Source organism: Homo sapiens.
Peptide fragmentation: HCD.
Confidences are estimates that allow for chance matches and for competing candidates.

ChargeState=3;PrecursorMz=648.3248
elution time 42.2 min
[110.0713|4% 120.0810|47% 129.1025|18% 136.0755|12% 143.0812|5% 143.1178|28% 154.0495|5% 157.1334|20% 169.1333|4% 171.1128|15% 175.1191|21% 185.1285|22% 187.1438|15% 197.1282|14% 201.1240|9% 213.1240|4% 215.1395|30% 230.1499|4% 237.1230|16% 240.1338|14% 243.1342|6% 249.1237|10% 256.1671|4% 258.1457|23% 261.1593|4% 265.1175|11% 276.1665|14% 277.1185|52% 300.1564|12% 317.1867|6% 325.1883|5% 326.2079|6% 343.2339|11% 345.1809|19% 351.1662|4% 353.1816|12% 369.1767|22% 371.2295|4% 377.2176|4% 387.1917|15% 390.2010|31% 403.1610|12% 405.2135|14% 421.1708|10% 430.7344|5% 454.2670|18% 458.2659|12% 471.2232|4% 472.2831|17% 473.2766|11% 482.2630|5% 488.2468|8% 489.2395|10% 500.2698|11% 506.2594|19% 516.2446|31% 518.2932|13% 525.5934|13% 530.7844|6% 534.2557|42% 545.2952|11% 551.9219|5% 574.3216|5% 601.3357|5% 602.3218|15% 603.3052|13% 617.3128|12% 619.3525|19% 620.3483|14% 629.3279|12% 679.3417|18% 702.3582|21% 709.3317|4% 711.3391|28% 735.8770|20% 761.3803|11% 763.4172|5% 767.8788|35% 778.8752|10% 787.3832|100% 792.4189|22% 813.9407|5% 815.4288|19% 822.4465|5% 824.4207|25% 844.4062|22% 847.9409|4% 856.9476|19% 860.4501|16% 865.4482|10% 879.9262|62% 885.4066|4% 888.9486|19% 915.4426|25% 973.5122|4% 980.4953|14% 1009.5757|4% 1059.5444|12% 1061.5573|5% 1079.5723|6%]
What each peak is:
m/z 175.1191: y1 +R
m/z 276.1665: y2 +T
m/z 405.2135: y3 +E
m/z 518.2932: y4 +L
m/z 865.4482: y7 +AFE
m/z 617.3128: y10++ +RPD
m/z 787.3832: y13++ +PQD
m/z 844.4062: y14++ +N
m/z 879.9262: y15++ +A
m/z 915.4426: y16++ +A
m/z 185.1285: b2 +LA
m/z 256.1671: b3 +A
m/z 629.3279: y5-H2O
m/z 778.8752: y13-NH3++
m/z 353.1816: b4-NH3
m/z 157.1334: a2
m/z 390.2010: FEL internal
m/z 709.3317: PQDRPD internal
m/z 120.0810: Imm-F
ID: LAANPQDRPDAFELETR
Conf.: 99%
Also possible: none
PTMs: none
Calculated mass: 1941.9545 Da
Bonds covered: 10 of 16
Protein match: Serine/threonine-protein kinase 35 (STK35, Q8TDR2)
Residues: 510-526
Residues whose order the peaks leave open: P5-D7, R8-D10, A11-E13